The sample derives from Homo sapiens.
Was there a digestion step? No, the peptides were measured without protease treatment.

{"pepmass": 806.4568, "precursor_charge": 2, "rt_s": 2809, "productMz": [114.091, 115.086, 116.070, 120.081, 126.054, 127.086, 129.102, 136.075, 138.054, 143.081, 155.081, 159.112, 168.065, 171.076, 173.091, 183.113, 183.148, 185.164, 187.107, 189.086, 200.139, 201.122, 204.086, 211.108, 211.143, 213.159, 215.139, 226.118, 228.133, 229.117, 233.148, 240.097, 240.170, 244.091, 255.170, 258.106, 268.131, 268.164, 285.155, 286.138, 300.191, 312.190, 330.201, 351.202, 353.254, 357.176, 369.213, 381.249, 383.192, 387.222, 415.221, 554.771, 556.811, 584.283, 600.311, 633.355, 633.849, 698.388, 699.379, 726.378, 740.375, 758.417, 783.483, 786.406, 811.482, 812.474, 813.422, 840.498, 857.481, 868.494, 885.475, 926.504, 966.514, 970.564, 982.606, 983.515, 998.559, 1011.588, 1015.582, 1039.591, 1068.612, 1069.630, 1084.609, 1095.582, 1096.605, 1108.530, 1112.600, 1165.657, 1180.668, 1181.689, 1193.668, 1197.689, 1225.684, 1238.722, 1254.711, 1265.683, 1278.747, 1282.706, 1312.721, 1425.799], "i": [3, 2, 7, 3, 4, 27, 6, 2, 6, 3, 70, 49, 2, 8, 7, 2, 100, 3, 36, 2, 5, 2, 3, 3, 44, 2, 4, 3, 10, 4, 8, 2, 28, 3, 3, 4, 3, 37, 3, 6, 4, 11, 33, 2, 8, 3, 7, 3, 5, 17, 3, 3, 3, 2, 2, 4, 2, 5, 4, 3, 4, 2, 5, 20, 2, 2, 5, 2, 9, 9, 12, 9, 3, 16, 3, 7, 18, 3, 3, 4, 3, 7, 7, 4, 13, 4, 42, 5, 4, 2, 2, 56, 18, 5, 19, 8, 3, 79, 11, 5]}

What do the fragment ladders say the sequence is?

The precursor has m/z 806.4568 and charge 2+, which gives a neutral mass of 1610.899 Da.

The y series goes from the C-terminus, and its starting value is water plus a proton (19.018):
y2 233.148: +214.130 = possibly L/I + T (order not shown)
y3 330.201: +97.053 = P
y4 387.222: +57.021 = G
y(n) 982.606: +595.384 = an unresolved gap
y(n) 1069.630: +87.024 = S
y(n) 1197.689: +128.059 = Q
y(n) 1312.721: +115.032 = D
y(n) 1425.799: +113.078 = L/I
Subtracting the last y ion from MH+: 186.11 = possibly S + V (order not shown)

From the N-terminus, the b series, with one proton (1.007) as its origin:
b2 187.107: +186.100 = possibly S + V (order not shown)
b3 300.191: +113.084 = L/I
b4 415.221: +115.030 = D
b(n) 786.406: +371.185 = an unresolved gap
b(n) 885.475: +99.069 = V
b(n) 998.559: +113.084 = L/I
b(n) 1112.600: +114.041 = N
b(n) 1225.684: +113.084 = L/I
b(n) 1282.706: +57.022 = G
Going from the last b ion to the whole peptide (MH+ minus water): 311.19 = an unresolved gap

Given the precursor mass, the b ion at 786.406 and the y ion at 982.606 break bonds that are 156.10 apart: R

The steps fix <186.100>LDQSRVLNLGP<214.130>, where a mass stands for residues that they leave open. L = Leu or Ile.

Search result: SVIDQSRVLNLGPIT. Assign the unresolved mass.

186.100 Da is SV, whose residues add up to 186.100.
214.130 Da is IT, whose residues add up to 214.132.
Peptide mass: 1610.899 Da (calculated).

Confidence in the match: 99%
Identified fragments:
  183.148 int PI-CO
  1282.706 b12
  155.081 int GP
  1197.689 y11
  159.112 a2
  211.143 int PI
  1112.600 b10
  268.164 int LGP
  187.107 b2
  330.201 y3
  127.086 int GP-CO
  786.406 b7
  1254.711 a12
  998.559 b9
  1225.684 b11
  387.222 y4
  970.564 a9
  885.475 b8
  1312.721 y12
  312.190 y3-H2O
  228.133 int LN
  857.481 a8
  233.148 y2
  1265.683 b12-NH3
  1069.630 y10
  1084.609 a10
  369.213 y4-H2O
  1425.799 y13
  200.139 int LN-CO
  215.139 y2-H2O
  1180.668 y11-NH3
  300.191 b3
  1095.582 b10-NH3
  229.117 int ID
  285.155 int NLG
  381.249 int LGPI
  244.091 int DQ
  357.176 int IDQ
  982.606 y9
  415.221 b4
  185.164 int VI-CO
  758.417 a7
  213.159 int VI
  201.122 int ID-CO